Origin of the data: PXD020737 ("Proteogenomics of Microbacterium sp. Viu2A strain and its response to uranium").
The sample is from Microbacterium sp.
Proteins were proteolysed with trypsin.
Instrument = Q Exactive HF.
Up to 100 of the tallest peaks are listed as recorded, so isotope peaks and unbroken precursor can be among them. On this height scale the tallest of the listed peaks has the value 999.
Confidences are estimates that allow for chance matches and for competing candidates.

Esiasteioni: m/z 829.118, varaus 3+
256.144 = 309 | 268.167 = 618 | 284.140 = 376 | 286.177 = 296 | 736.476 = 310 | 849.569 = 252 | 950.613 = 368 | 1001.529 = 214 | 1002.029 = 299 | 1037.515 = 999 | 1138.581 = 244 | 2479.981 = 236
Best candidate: KPIGVAGLITPWNTPFMLESWK [60%]
Peak identities: 1037.515 y8, 268.167 internal-PIG, 284.140 internal-PW, 950.613 b10, 736.476 b8, 849.569 b9, 1138.581 y9